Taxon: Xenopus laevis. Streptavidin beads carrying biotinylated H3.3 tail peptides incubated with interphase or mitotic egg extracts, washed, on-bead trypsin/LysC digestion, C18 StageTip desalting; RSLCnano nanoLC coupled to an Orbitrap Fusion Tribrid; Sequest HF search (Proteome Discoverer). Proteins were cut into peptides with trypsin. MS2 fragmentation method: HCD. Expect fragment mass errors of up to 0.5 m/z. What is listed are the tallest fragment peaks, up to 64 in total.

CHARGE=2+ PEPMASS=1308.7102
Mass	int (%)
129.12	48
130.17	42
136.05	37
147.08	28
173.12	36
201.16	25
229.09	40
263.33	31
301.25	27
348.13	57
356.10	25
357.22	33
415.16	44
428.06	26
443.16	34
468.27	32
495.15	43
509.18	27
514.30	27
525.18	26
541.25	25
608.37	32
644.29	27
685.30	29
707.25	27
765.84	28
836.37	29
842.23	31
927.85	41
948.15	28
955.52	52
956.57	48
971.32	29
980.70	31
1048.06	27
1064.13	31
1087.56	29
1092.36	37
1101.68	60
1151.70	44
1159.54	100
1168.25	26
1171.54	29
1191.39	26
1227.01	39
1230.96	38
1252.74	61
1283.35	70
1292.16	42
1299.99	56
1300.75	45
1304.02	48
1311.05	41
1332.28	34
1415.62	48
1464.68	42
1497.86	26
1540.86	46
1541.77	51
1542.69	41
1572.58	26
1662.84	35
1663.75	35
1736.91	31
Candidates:
- IWDLEGKIIVDELKQEVISSSSK (prob. 0.99)
Modified residues: none
Molecular formula: C117H194N28O39
Precursor error: +0.0 ppm
Bond coverage: 11 of 22
Residues whose order the peaks leave open: I1-W2, L4-E5, G6-K7, I9-L13, K14-Q15
Fragment matches:
129.12	y1-H2O+
147.08	y1+
415.16	b3+
495.15	y5+
608.37	y6+
707.25	y7+
765.84	y14-H2O++
836.37	y8+
842.23	b7+
955.52	b8+
980.70	y18++
1092.36	y10+
1101.68	y20++
1159.54	y21++
1299.99	precursor-H2O++